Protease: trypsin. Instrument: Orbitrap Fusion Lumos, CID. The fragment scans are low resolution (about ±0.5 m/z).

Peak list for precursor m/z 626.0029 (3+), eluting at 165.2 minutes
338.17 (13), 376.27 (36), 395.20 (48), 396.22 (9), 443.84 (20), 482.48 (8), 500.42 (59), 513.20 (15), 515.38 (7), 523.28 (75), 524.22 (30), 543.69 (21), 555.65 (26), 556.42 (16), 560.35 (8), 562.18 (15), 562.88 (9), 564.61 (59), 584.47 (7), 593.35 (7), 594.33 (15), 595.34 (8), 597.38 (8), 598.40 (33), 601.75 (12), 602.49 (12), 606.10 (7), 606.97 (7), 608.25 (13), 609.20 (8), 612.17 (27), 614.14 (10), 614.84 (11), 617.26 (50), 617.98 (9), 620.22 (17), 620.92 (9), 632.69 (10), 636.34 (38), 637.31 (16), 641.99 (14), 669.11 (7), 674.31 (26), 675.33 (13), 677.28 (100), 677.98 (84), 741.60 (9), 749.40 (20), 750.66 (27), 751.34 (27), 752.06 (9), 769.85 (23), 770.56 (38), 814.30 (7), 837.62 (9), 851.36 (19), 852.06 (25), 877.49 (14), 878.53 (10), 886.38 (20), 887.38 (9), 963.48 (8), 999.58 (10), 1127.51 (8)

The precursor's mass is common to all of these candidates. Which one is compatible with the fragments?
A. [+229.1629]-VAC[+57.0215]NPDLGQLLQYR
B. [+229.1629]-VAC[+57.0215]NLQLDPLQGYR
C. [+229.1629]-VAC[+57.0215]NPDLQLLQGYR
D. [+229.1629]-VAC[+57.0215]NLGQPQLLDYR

[+229.1629]-VAC[+57.0215]NPDLQLLQGYR, option C.

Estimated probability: 99%
Labelled peaks: [(338.17, "y2"), (395.20, "y3"), (396.22, "y3 isotope"), (500.42, "b7²⁺"), (523.28, "y4"), (524.22, "y4 isotope"), (560.35, "b3"), (564.61, "b8²⁺"), (601.75, "y10²⁺"), (620.22, "p-H2O³⁺"), (620.92, "b9²⁺"), (636.34, "y5"), (637.31, "y5 isotope"), (674.31, "b4"), (675.33, "b4 isotope"), (677.28, "b10²⁺"), (741.60, "b11²⁺"), (749.40, "y6"), (769.85, "b12²⁺"), (851.36, "b13²⁺"), (877.49, "y7"), (878.53, "y7 isotope"), (886.38, "b6"), (887.38, "b6 isotope"), (999.58, "b7"), (1127.51, "b8")]